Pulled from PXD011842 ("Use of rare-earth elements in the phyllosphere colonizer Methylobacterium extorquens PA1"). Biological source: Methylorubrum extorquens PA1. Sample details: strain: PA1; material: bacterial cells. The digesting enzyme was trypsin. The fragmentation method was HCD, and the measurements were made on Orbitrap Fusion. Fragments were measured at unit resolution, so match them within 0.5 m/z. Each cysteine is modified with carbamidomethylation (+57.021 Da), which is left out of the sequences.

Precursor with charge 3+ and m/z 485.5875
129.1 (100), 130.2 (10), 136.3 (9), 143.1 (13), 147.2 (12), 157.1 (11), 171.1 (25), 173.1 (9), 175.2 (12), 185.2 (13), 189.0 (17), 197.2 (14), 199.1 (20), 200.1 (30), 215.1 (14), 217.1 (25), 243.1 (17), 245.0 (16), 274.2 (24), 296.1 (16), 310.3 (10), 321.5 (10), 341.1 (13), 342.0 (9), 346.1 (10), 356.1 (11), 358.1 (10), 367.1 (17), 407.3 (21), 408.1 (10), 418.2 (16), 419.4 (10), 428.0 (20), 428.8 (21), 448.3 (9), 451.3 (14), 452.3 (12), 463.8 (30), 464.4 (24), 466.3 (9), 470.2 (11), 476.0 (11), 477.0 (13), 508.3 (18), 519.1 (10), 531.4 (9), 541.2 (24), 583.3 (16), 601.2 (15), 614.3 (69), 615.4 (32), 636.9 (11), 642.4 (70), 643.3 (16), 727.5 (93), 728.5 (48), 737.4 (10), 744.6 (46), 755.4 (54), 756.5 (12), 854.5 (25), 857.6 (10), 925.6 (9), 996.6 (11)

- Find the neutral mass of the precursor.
  (m/z − 1.00728) × 3 = 1453.741 Da.

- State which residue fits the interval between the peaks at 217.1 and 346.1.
  The match is glutamate (E): gap 129.0, residue mass 129.0.

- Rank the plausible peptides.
  TDELAAVITAEHGK - almost certain, 99%

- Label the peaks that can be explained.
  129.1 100 y1-H2O
130.2 10 ?
136.3 9 ?
143.1 13 ?
147.2 12 y1
157.1 11 ?
171.1 25 y3++
173.1 9 ?
175.2 12 ?
185.2 13 ?
189.0 17 a2
197.2 14 ?
199.1 20 b2-H2O
200.1 30 ?
215.1 14 ?
217.1 25 b2
243.1 17 ?
245.0 16 ?
274.2 24 ?
296.1 16 ?
310.3 10 ?
321.5 10 ?
341.1 13 y3
342.0 9 ?
346.1 10 b3
356.1 11 ?
358.1 10 ?
367.1 17 ?
407.3 21 b8++
408.1 10 ?
418.2 16 ?
419.4 10 ?
428.0 20 y8++
428.8 21 ?
448.3 9 ?
451.3 14 ?
452.3 12 ?
463.8 30 y9++
464.4 24 ?
466.3 9 ?
470.2 11 y4
476.0 11 ?
477.0 13 ?
508.3 18 ?
519.1 10 ?
531.4 9 ?
541.2 24 y5
583.3 16 b6-H2O
601.2 15 b6
614.3 69 ?
615.4 32 ?
636.9 11 ?
642.4 70 y6
643.3 16 y6 isotope
727.5 93 ?
728.5 48 ?
737.4 10 ?
744.6 46 ?
755.4 54 y7
756.5 12 y7 isotope
854.5 25 y8
857.6 10 ?
925.6 9 y9
996.6 11 y10

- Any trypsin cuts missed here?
  Missed sites: 0.

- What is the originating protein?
  methylmalonate-semialdehyde dehydrogenase (CoA acylating) (KEC54_07210, A0AAX3WID3), residues 81 to 94; number of other genes with the same peptide: 2.

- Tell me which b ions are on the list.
  b2, b3, b6 and b8.